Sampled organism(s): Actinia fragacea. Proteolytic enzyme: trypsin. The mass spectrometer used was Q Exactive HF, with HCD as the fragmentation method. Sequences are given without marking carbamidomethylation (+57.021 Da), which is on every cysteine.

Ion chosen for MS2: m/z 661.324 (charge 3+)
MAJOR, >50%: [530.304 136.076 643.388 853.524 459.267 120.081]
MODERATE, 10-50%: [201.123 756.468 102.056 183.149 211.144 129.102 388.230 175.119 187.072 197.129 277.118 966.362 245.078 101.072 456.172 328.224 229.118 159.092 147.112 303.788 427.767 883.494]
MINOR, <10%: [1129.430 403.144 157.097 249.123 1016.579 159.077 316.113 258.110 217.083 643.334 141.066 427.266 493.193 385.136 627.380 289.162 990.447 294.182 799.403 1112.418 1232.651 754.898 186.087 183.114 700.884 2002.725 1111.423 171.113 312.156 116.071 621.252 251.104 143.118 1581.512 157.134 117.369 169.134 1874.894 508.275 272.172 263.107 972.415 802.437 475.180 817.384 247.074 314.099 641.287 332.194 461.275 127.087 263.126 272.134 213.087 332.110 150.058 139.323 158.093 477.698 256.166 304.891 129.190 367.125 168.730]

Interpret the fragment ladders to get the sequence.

For precursor m/z 661.324 and charge 3+: neutral mass 1980.950 Da.

y series | from C-terminus | start H2O + H+ (19.018):
y1 175.119: +156.101 = R
y2 289.162: +114.043 = N
y3 388.230: +99.068 = V
y4 459.267: +71.037 = A
y5 530.304: +71.037 = A
y6 643.388: +113.084 = L/I
y7 756.468: +113.080 = L/I
y8 853.524: +97.056 = P
y9 1016.579: +163.055 = Y
y11 1232.651: +216.072 = tentatively D + T, or E + S, order unknown
Final y -> MH+: 749.31 = an unresolved gap

b ladder from the N-terminus, baseline proton = 1.007:
b? 187.072: +186.065 = tentatively W, or A + D, or E + G, order unknown
b? 316.113: +129.041 = E
b? 403.144: +87.031 = S
b? 621.252: +218.108 = tentatively A + F, order unknown
b? 966.362: +345.110 = an unresolved gap
b? 1129.430: +163.068 = Y

Joining the ladders at b 621.252 and y 1232.651: 129.06 = E

Reading, N- to C-terminus: <186.065>ES<218.108>E<216.072>YPLLAAVNR (unresolved stretches are given as masses). Leu and Ile weigh the same, so both are written L.

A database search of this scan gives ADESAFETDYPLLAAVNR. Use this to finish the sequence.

Gap 186.065 -> AD (186.064)
Gap 218.108 -> AF (218.106)
Gap 216.072 -> TD (216.075)
The whole peptide comes to 1980.943 Da, against 1980.950 measured.

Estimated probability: 99%
Peak labels: 102.056 imm. E; 120.081 imm. F; 136.076 imm. Y; 143.118 internal-AV-CO; 158.093 y1-NH3; 159.077 a2; 171.113 internal-AV; 175.119 y1; 183.149 internal-PL-CO; 187.072 b2; 211.144 internal-PL; 217.083 internal-ES; 245.078 internal-DE; 249.123 internal-FE-CO; 256.166 internal-LAA; 272.134 y2-NH3; 277.118 internal-FE; 289.162 y2; 314.099 internal-DES-H2O; 316.113 b3; 332.110 internal-DES; 385.136 b4-H2O; 388.230 y3; 403.144 b4; 427.266 y8++; 456.172 b5-H2O; 459.267 y4; 493.193 internal-FETD; 530.304 y5; 621.252 b6; 643.388 y6; 754.898 y13++; 756.468 y7; 853.524 y8; 966.362 b9; 1016.579 y9; 1111.423 b10-H2O; 1112.418 b10-H2O iso1; 1129.430 b10; 1232.651 y11